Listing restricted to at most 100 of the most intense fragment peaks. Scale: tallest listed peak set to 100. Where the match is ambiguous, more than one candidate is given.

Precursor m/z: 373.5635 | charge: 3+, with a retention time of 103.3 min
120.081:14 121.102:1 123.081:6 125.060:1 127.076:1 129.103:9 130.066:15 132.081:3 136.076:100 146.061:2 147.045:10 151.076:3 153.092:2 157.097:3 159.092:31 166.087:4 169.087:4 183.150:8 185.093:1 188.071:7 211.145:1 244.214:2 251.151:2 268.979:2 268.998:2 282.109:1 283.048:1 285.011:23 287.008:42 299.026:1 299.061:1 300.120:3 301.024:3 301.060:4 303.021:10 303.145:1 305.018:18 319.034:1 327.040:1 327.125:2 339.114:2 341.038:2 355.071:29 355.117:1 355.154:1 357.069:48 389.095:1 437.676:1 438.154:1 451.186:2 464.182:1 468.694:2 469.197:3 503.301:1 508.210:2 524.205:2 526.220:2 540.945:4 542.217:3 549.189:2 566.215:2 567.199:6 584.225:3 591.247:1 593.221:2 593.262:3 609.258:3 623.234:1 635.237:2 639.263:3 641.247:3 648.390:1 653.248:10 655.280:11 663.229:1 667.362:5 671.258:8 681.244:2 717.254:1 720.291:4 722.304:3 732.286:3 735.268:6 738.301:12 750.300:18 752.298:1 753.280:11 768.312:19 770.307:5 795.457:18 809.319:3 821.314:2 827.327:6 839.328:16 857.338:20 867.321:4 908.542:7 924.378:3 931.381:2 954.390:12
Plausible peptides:
1) LPIKMRITF: 90%
Modified residues: none
Chemical formula: C53H91N13O11S
Theoretical neutral mass: 1117.6682 Da
Error: +0.4 ppm
Intensity explained: 8%
Bond coverage: 5 of 8
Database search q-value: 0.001
Source protein: Pre-mRNA-processing factor 39 (PRPF39, Q86UA1)
Organism: Homo sapiens
Residues the ladder does not order: M5-T8
Annotated peaks: y6 at 795.457, immonium F at 120.081, a2 at 183.150, y7 at 908.542, y5 at 667.362, y1 at 166.087, y8++ at 503.301, b2 at 211.145

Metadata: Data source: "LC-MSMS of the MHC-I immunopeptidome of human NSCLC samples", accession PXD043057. The sample material stems from Homo sapiens. Conditions of this sample: material: lung tumor tissue; clinical group: non-small cell lung carcinoma; extract: MHC class I immunoprecipitation (W6/32), eluted peptides. No protease was added before measurement. Data acquired on orbitrap.